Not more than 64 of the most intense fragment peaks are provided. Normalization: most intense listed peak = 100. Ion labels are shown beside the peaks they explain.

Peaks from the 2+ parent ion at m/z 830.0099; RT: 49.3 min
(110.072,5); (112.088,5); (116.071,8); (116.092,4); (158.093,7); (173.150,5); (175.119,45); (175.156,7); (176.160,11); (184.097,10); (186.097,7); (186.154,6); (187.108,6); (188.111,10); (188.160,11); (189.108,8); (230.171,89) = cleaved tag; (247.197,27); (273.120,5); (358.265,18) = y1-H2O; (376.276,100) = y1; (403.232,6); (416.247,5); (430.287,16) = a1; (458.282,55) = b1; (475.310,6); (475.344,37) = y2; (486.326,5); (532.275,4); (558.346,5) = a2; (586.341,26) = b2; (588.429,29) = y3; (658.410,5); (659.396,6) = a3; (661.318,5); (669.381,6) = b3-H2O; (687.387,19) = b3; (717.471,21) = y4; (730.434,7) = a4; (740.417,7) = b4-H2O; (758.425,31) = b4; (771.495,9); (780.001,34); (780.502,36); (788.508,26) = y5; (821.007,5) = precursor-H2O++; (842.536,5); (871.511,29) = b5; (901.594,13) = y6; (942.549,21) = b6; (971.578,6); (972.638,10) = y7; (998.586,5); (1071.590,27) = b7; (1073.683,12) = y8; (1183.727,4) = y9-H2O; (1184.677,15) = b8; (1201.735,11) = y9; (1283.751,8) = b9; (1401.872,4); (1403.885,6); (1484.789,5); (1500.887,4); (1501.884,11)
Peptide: [+229.1629]-K[+100.0160]QTALAELVK[+229.1629] (prob. 90%)
Precursor error: +1.9 ppm | Backbone bonds with an ion: 9 of 9 | Protein match: Albumin (Alb, P07724) | Protein positions: 549-558 | Species: Mus musculus | Precursor neutral mass: 1658.005 Da | Residues whose order the peaks leave open: none

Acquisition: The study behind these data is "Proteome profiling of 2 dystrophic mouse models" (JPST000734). Sample from Mus musculus. Experimental condition: strain: C57BL/6 background; material: tibialis anterior muscle; health: mixed: healthy and Duchenne muscular dystrophy models; time: 80 weeks of age; multiplexed genotypes: wild type, mdx, mdx52 (3 mice each); fraction: IEF fraction 51. Digest: trypsin. Spectra from Q Exactive, fragmentation method HCD.